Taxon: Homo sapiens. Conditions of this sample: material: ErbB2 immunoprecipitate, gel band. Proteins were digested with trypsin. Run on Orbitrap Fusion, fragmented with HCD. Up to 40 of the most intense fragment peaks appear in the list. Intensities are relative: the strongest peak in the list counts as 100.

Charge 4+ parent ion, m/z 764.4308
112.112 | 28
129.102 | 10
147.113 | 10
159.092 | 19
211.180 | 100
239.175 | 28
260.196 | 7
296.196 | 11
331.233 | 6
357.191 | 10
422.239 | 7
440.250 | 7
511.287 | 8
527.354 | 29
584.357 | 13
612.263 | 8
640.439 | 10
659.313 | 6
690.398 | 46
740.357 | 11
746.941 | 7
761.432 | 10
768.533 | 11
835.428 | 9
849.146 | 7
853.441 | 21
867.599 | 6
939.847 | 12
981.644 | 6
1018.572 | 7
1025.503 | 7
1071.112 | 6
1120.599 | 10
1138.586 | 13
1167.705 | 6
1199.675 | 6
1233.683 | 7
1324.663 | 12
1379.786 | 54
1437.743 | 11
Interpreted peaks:
mz,ion
129.102,y1-18
147.113,y1
159.092,W immonium
211.180,a2
239.175,b2
260.196,y2
296.196,b3
331.233,y3
357.191,internal GIW
422.239,b5-18
440.250,b5
511.287,b6
527.354,y5
584.357,y11^2
612.263,internal PDGENV
640.439,y6
690.398,y13^2
746.941,y14^2
768.533,y7
867.599,y8
981.644,y9
1167.705,y11
1379.786,y13
Match: (+26.02)-VLGSGAFGTVYKGIWIPDGENVKIPVAIK
Reliability: 0.90
Not ruled out: none
Modified residues: an acetaldehyde adduct on the N-terminus; Monoisotopic mass: 3053.6954 Da; Intensity explained: 70%; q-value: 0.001; Protein: Receptor tyrosine-protein kinase erbB-2 (ERBB2, P04626); Protein's organism: Homo sapiens; Neutral mass: 3053.694 Da